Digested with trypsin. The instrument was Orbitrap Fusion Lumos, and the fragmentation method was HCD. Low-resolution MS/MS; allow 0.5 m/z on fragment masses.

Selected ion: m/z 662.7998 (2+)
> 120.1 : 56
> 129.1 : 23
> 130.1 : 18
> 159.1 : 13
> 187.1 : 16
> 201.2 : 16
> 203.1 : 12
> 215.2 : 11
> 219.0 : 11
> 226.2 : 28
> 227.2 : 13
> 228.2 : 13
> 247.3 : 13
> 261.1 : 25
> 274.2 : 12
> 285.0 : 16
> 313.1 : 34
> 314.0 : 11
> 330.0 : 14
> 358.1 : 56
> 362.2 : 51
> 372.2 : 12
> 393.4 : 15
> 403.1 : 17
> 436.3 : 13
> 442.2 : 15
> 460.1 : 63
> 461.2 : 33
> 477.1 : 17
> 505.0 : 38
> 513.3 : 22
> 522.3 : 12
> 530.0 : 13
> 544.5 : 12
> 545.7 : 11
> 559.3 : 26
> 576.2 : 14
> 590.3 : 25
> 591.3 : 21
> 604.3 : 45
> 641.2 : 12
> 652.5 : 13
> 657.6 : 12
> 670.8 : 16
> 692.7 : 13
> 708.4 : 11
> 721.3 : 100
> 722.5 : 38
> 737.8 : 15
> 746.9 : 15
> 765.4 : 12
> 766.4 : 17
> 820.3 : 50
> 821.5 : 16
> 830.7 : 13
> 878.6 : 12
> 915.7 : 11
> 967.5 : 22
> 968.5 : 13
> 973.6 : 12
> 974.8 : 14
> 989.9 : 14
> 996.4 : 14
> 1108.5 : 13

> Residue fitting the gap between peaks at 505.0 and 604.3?
Here the gap is 99.3, a match for valine (V) with its residue mass of 99.1.

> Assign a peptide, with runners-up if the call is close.
C[+125.0477]EFVMEVTNK (high)

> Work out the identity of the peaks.
120.1 immonium F, 129.1 y1-18, 261.1 y2, 330.0 a2, 358.1 b2, 362.2 y3, 477.1 a3, 505.0 b3, 576.2 a4, 590.3 y5, 604.3 b4, 721.3 y6, 722.5 y6 M+1, 820.3 y7, 967.5 y8, 968.5 y8 M+1

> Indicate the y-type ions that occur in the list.
y2, y3, y5, y6, y7 and y8.